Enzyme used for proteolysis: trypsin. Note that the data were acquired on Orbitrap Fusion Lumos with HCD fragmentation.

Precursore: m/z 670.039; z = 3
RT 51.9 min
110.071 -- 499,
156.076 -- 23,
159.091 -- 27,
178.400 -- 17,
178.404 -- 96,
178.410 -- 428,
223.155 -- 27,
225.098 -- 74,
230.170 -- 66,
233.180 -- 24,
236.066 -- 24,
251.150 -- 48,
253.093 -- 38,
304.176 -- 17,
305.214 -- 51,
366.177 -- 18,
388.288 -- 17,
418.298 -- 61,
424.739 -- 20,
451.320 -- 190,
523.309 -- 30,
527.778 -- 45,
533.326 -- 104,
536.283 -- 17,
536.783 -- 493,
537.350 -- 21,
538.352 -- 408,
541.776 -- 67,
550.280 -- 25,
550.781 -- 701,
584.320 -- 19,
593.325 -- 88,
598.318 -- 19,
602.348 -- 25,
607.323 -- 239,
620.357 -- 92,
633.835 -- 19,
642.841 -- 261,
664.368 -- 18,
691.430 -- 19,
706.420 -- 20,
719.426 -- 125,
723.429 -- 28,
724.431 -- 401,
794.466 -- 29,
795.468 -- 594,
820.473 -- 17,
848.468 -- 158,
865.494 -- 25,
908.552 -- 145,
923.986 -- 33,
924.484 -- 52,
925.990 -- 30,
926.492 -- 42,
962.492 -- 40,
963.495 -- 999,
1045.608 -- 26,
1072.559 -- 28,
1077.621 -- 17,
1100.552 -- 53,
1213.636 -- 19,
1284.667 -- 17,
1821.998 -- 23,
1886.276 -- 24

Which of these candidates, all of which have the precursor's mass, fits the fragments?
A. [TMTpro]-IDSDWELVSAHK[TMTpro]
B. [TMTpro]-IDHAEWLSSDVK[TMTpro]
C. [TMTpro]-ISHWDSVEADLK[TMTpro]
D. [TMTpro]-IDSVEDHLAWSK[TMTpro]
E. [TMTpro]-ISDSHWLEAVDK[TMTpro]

[TMTpro]-IDSVEDHLAWSK[TMTpro], listed as D.

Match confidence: 0.99
What each peak is: 110.071 [H immonium]; 159.091 [W immonium]; 223.155 [int(HL-28)]; 225.098 [int(DH-28)]; 251.150 [int(HL)]; 253.093 [int(DH)]; 305.214 [whole tag]; 366.177 [int(DHL)]; 418.298 [b1]; 451.320 [y1]; 523.309 [y6^2]; 533.326 [b2]; 538.352 [y2]; 541.776 [b7-18^2]; 550.781 [b7^2]; 598.318 [b8-18^2]; 602.348 [b3-18]; 607.323 [b8^2]; 620.357 [b3]; 633.835 [b9-18^2]; 642.841 [b9^2]; 664.368 [p-17^3]; 691.430 [a4]; 706.420 [y3-18]; 719.426 [b4]; 724.431 [y3]; 795.468 [y4]; 820.473 [a5]; 848.468 [b5]; 908.552 [y5]; 963.495 [b6]; 1045.608 [y6]; 1072.559 [a7]; 1100.552 [b7]; 1213.636 [b8]; 1284.667 [b9]